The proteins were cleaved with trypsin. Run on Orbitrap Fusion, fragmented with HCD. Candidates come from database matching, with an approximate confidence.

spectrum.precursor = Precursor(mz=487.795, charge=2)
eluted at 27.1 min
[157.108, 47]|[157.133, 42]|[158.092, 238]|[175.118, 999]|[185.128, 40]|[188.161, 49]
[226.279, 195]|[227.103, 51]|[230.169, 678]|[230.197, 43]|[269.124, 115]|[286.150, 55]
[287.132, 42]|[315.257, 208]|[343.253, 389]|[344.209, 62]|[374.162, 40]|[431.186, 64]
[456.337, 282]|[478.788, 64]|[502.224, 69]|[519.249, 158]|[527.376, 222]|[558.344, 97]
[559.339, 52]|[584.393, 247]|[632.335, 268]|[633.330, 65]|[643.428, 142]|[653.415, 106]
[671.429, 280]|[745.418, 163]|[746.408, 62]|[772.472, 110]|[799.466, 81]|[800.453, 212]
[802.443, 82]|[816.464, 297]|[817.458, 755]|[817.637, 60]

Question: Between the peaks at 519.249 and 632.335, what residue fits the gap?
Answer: The observed gap, 113.086, agrees with the residue mass of leucine or isoleucine (L/I), 113.084.

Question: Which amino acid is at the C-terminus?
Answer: R (arginine).

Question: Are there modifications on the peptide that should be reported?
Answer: Yes, record a TMT 6/10/11-plex tag on the N-terminus.

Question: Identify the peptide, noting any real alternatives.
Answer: {"(+229.16)-LLAGSER": "high"}

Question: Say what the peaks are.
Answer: 175.12 [y1], 230.17 [cleaved tag], 343.25 [b1], 456.34 [b2], 671.43 [b5], 632.34 [y6], 584.39 [b4], 158.09 [y1-NH3], 527.38 [b3], 315.26 [a1], 519.25 [y5], 643.43 [a5], 653.42 [b5-H2O], 502.22 [y5-NH3], 478.79 [precursor-H2O++], 431.19 [y4-NH3], 286.15 [y2-H2O], 157.11 [y1-H2O], 157.13 [int LA-CO], 287.13 [y2-NH3], 185.13 [int LA], 374.16 [y3-NH3]